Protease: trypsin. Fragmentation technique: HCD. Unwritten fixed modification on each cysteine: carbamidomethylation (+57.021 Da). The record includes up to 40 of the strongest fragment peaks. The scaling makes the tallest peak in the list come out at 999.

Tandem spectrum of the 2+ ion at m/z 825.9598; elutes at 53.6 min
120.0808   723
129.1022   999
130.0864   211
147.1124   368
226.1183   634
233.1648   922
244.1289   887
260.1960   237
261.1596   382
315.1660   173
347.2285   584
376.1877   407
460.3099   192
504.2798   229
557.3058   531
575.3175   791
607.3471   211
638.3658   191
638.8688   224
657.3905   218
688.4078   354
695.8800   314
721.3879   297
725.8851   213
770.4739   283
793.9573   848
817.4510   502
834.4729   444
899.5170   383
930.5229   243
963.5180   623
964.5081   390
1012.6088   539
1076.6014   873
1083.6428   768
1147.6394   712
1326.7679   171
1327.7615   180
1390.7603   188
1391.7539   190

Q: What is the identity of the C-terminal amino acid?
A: Lysine, i.e. K.

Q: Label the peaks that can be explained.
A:
120.0808 F immonium
129.1022 y(1)-H2O
130.0864 y(1)-NH3
147.1124 y(1)
233.1648 a(2)
244.1289 int(DK)
260.1960 y(2)
261.1596 b(2)
315.1660 int(DKA)
347.2285 y(3)
376.1877 b(3)
460.3099 y(4)
504.2798 b(4)
557.3058 b(5)-H2O
575.3175 b(5)
607.3471 y(5)
638.3658 y(11)++
638.8688 y(11)++ iso1
657.3905 y(6)-CH4SO
688.4078 b(6)
695.8800 y(12)++
721.3879 y(6)
770.4739 y(7)-CH4SO
793.9573 precursor-CH4SO++
817.4510 b(7)
834.4729 y(7)
899.5170 y(8)-CH4SO
930.5229 b(8)
963.5180 y(8)
1076.6014 y(9)
1083.6428 y(10)-CH4SO
1147.6394 y(10)
1326.7679 y(12)-CH4SO
1327.7615 y(12)-CH4SO iso1
1390.7603 y(12)
1391.7539 y(12) iso1

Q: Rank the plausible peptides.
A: FLDKALELNM(ox)LSLK (confidence 99%)

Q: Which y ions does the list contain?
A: y1, y2, y3, y4, y5, y6, y7, y8, y9, y10, y11 and y12.

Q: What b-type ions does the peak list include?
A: b2, b3, b4, b5, b6, b7 and b8.

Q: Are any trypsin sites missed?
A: The number of missed sites is 1: after K4.